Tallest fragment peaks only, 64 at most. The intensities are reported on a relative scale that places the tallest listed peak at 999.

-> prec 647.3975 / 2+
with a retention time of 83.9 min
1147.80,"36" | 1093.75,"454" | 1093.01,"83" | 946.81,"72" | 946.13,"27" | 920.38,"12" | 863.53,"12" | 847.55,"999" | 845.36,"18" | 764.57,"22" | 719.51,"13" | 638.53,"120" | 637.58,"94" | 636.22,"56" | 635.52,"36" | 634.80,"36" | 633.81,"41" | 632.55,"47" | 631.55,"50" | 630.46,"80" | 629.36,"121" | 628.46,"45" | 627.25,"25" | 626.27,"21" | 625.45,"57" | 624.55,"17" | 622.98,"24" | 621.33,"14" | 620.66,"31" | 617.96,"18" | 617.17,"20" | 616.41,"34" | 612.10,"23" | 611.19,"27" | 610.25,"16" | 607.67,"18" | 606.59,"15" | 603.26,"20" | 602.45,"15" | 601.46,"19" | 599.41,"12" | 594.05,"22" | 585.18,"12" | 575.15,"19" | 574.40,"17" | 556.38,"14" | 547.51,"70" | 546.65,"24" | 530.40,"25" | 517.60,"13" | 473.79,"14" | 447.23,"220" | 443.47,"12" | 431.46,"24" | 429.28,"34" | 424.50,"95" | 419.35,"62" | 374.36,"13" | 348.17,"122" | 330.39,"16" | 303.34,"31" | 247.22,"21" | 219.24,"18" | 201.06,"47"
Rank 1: TVFVPLTVGGGIK(+6)
Est. probability: 0.65
Other possibilities: something else - 0.35
Measured neutral mass: 1292.780 Da
Matched peaks: 201.06 b2 | 348.17 b3 | 424.50 y9^2 | 429.28 b4-H2O | 447.23 b4 | 547.51 y11^2 | 629.36 a6 | 637.58 y7 | 638.53 parent-H2O^2 | 847.55 y9 | 946.81 y10 | 1093.75 y11

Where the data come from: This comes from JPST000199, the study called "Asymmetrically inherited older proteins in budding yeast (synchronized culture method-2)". In terms of species, the sample is from Saccharomyces cerevisiae. Protease: trypsin. The data come from LTQ Orbitrap. Fragment masses are of low resolution, good to about 0.5 m/z.